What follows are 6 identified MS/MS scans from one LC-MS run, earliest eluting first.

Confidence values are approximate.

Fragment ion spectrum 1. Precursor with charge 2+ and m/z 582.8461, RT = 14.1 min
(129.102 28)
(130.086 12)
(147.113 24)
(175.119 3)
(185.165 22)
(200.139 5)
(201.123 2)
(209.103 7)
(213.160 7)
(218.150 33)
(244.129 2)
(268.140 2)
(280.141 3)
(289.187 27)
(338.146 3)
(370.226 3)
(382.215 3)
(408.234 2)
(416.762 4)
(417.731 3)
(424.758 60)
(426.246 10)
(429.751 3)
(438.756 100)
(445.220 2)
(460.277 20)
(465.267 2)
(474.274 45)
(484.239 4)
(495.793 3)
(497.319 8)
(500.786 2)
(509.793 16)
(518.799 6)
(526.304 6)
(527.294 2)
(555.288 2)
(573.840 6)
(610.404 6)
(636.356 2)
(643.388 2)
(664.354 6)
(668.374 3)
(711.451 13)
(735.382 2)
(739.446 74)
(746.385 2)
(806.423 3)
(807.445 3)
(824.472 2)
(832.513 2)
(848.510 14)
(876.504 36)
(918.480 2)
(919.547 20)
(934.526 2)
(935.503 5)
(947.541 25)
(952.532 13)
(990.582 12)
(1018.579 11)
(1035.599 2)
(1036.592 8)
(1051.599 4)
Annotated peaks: y1-H2O at 129.102, y1-NH3 at 130.086, y1 at 147.113, a2 at 185.165, y2-H2O at 200.139, y2-NH3 at 201.123, int(HA) at 209.103, b2 at 213.160, y2 at 218.150, int(HAA) at 280.141, y3 at 289.187, int(EHA) at 338.146, b6^2 at 370.226, y4-H2O at 408.234, y4 at 426.246, b7-H2O^2 at 429.751, b7^2 at 438.756, b8-H2O^2 at 465.267, b8^2 at 474.274, b4 at 497.319, b9-H2O^2 at 500.786, b9^2 at 509.793, y9^2 at 526.304, int(QRLE) at 527.294, y5 at 555.288, p-H2O^2 at 573.840, b5 at 610.404, y6 at 668.374, a6 at 711.451, b6 at 739.446, y7-NH3 at 807.445, y7 at 824.472, a7 at 848.510, b7 at 876.504, a8 at 919.547, y8-H2O at 934.526, y8-NH3 at 935.503, b8 at 947.541, y8 at 952.532, a9 at 990.582, b9 at 1018.579, y9 at 1051.599
Putative IDs:
#1 LVQRLEHAAK, 0.99
Theoretical neutral mass: 1163.6775 Da
Mass error: +0.1 ppm

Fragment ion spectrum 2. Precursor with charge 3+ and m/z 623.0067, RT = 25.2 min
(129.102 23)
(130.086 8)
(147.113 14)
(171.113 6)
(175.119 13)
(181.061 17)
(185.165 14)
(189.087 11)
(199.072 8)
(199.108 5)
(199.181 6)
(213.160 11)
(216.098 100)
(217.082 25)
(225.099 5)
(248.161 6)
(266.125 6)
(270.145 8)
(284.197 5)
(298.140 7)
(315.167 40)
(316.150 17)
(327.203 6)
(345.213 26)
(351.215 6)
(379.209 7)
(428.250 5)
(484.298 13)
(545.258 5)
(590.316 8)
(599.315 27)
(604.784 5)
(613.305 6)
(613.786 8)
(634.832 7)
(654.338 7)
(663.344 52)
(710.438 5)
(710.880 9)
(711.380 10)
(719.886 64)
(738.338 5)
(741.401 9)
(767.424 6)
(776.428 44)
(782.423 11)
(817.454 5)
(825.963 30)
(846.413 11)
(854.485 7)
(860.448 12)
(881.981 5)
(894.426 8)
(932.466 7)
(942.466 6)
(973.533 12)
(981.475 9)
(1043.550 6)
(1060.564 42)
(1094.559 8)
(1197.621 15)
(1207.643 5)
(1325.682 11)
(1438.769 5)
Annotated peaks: y1-H2O at 129.102, y1-NH3 at 130.086, y1 at 147.113, int(LG) at 171.113, int(VI-CO) at 185.165, b2-NH3 at 199.072, int(PT) at 199.108, int(VI) at 213.160, b2 at 216.098, int(HS) at 225.099, y2 at 248.161, int(GAH) at 266.125, int(ILG) at 284.197, b3-NH3 at 298.140, b3 at 315.167, y3-H2O at 327.203, y3 at 345.213, int(LGAH) at 379.209, b4 at 428.250, y10-H2O^2 at 590.316, y10^2 at 599.315, y11^2 at 634.832, y12-H2O^2 at 654.338, y12^2 at 663.344, y13-H2O^2 at 710.880, y13-NH3^2 at 711.380, y13^2 at 719.886, y14-H2O^2 at 767.424, y14^2 at 776.428, y15-NH3^2 at 817.454, y15^2 at 825.963, y7 at 860.448, y8 at 973.533, y9 at 1060.564, y10 at 1197.621, y12 at 1325.682, y13 at 1438.769
Putative IDs:
#1 SQVILGAHSITREEPTK isolated at M+1, 0.90
Theoretical neutral mass: 1865.0007 Da

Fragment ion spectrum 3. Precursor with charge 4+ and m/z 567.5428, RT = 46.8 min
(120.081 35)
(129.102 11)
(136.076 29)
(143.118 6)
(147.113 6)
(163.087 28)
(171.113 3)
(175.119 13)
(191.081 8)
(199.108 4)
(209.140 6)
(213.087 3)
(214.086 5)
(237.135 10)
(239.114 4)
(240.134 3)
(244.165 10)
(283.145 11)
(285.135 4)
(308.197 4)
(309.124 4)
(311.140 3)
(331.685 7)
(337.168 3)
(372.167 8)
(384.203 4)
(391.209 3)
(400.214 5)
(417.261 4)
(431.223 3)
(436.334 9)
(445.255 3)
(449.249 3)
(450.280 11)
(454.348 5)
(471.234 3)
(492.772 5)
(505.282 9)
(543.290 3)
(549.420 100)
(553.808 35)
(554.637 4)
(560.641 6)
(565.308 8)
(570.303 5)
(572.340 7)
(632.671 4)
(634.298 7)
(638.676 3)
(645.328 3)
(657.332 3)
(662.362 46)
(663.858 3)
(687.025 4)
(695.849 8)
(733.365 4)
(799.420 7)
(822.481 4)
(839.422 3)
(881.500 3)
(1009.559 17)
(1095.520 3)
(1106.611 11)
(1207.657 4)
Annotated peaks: imm(F) at 120.081, imm(Y) at 136.076, a1 at 163.087, int(TP-CO) at 171.113, y1 at 175.119, b1 at 191.081, int(TP) at 199.108, int(HV-CO) at 209.140, int(PD) at 213.087, int(HV) at 237.135, int(HT) at 239.114, int(FH) at 285.135, int(PPL) at 308.197, y5^2 at 331.685, int(SFH) at 372.167, int(FHV) at 384.203, y6-H2O^2 at 391.209, y6^2 at 400.214, int(PPLH) at 445.255, y3 at 450.280, int(SFHV) at 471.234, y8^2 at 505.282, y9^2 at 553.808, y14^3 at 560.641, y4 at 565.308, y16^3 at 638.676, y5-NH3 at 645.328, int(PPLHPD) at 657.332, y5 at 662.362, y11-H2O^2 at 663.858, y6 at 799.420, y8 at 1009.559, y9 at 1106.611, y10 at 1207.657
Putative IDs:
#1 [Carbamyl]-FYSFHVVHTPPLHPDFKR, 0.99
Theoretical neutral mass: 2266.1436 Da
Mass error: -0.7 ppm

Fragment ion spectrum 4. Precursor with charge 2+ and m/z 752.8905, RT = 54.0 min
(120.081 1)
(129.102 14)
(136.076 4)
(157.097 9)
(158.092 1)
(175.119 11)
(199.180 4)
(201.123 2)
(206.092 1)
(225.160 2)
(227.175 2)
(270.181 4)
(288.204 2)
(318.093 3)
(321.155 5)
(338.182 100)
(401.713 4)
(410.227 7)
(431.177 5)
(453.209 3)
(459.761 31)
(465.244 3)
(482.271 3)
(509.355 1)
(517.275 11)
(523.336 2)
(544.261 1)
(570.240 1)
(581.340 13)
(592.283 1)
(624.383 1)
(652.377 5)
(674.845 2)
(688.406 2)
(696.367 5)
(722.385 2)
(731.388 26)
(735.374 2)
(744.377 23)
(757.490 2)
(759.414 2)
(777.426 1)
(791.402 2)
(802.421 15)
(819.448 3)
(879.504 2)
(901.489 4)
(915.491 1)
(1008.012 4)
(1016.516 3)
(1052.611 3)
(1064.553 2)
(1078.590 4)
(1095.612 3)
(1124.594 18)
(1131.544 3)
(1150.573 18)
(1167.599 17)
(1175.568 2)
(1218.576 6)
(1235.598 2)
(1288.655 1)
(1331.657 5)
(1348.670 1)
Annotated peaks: a1 at 129.102, imm(Y) at 136.076, b1 at 157.097, y1-NH3 at 158.092, y1 at 175.119, int(LS) at 201.123, b2 at 270.181, int(SDD) at 318.093, y2-NH3 at 321.155, y2 at 338.182, y6-NH3^2 at 401.713, y6^2 at 410.227, int(LSDD) at 431.177, y3 at 453.209, y7^2 at 459.761, int(PIRD) at 482.271, y8^2 at 517.275, y4-NH3 at 592.283, y11^2 at 674.845, p-NH3^2 at 744.377, y6-NH3 at 802.421, y6 at 819.448, y7-NH3 at 901.489, y8-NH3 at 1016.516, y9-NH3 at 1131.544, b10-NH3 at 1150.573, b10 at 1167.599, y10-NH3 at 1218.576, y10 at 1235.598, y11-NH3 at 1331.657
Putative IDs:
#1 [Carbamyl]-ILSDDVPIRDYR, 0.99
Theoretical neutral mass: 1503.7682 Da
Mass error: -1.1 ppm

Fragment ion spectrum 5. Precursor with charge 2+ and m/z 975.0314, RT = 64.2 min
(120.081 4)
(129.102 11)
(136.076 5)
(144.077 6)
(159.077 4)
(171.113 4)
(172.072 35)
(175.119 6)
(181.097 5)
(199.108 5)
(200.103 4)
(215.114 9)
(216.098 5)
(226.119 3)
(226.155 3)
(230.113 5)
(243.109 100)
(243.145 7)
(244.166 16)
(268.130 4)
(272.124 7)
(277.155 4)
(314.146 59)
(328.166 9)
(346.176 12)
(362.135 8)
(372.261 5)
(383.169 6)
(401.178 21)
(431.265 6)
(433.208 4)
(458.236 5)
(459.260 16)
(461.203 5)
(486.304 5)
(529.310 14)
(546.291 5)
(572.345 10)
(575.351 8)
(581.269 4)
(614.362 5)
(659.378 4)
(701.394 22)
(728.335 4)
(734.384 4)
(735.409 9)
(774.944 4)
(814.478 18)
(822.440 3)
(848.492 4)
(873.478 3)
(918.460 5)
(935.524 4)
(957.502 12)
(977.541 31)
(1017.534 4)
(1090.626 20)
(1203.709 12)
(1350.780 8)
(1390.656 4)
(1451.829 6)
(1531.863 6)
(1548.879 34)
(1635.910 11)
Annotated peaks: imm(F) at 120.081, y1-H2O at 129.102, imm(Y) at 136.076, a2 at 144.077, int(AS) at 159.077, int(PT-CO) at 171.113, b2 at 172.072, int(PT-H2O) at 181.097, int(PT) at 199.108, a3 at 215.114, int(SQ) at 216.098, y2-H2O at 226.155, int(AAS) at 230.113, b3 at 243.109, int(NK) at 243.145, y2 at 244.166, int(LY) at 277.155, b4 at 314.146, int(PTF-H2O) at 328.166, int(PTF) at 346.176, y3 at 372.261, b5-H2O at 383.169, b5 at 401.178, int(SPTF) at 433.208, int(SQNK) at 458.236, int(PTFL) at 459.260, y4 at 486.304, int(PTFLL) at 572.345, b7-H2O at 581.269, y5 at 614.362, y6 at 701.394, b8-H2O at 728.335, int(PTFLLY) at 735.409, y13^2 at 774.944, y7 at 814.478, y8 at 977.541, y9 at 1090.626, y10 at 1203.709, y11 at 1350.780, y12 at 1451.829, y13-NH3 at 1531.863, y13 at 1548.879, y14 at 1635.910
Putative IDs:
#1 [Carbamyl]-GAAASPTFLLYLSQNKPK, 0.99
Theoretical neutral mass: 1948.0418 Da
Mass error: +3.3 ppm

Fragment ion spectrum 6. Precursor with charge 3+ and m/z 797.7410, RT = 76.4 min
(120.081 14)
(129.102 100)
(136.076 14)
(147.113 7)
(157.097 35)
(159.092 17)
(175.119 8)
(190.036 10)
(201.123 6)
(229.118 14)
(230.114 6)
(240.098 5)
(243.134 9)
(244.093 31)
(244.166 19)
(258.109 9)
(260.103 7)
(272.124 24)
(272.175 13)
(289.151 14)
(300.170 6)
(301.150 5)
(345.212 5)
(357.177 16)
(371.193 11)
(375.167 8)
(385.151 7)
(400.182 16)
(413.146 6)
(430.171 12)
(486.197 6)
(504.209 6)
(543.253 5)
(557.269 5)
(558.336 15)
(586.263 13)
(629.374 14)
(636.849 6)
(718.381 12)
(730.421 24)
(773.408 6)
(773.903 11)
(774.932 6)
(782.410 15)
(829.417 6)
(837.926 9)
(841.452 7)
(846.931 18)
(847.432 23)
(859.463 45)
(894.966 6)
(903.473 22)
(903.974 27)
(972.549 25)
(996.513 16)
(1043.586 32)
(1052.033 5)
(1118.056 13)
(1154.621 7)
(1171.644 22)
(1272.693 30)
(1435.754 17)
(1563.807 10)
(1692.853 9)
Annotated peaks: a1 at 129.102, imm(Y) at 136.076, y1 at 147.113, b1 at 157.097, imm(W) at 159.092, int(TQ) at 230.114, int(EQ-H2O) at 240.098, int(LE) at 243.134, int(DQ) at 244.093, y2 at 244.166, int(EQ) at 258.109, b2 at 272.124, int(WL-CO) at 272.175, int(WL) at 300.170, int(TQA) at 301.150, y3 at 345.212, int(LEQ) at 371.193, b3 at 400.182, int(DQW) at 430.171, int(DQWL) at 543.253, int(QWLE) at 557.269, y5 at 558.336, b4 at 586.263, y6 at 629.374, y12^2 at 636.849, y13^2 at 718.381, y7 at 730.421, y14-H2O^2 at 773.408, y14-NH3^2 at 773.903, y14^2 at 782.410, y15-H2O^2 at 837.926, y8-H2O at 841.452, y15^2 at 846.931, y15^2 13C at 847.432, y8 at 859.463, y16-NH3^2 at 894.966, y16^2 at 903.473, y16^2 13C at 903.974, y9 at 972.549, y17^2 at 996.513, y10 at 1043.586, y18-NH3^2 at 1052.033, y19^2 at 1118.056, y11-NH3 at 1154.621, y11 at 1171.644, y12 at 1272.693, y13 at 1435.754, y14 at 1563.807, y15 at 1692.853
Putative IDs:
#1 [Carbamyl]-IDQWLEQYTQAIETAGRTPK, 0.99
Theoretical neutral mass: 2390.1866 Da
Mass error: +6.1 ppm

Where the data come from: Origin (species): Homo sapiens. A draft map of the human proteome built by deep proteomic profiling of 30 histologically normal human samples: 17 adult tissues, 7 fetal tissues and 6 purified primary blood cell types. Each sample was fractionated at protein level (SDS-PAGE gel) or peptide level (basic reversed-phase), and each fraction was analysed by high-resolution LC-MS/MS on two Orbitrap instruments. Sample details: clinical group: histologically normal; time: adult; material: natural killer cells; extract: basic reversed-phase peptide fractionation; method: basic reversed-phase fractionation, LTQ Orbitrap Elite; fraction: 12. The digest was prepared with trypsin. Fragmented using HCD.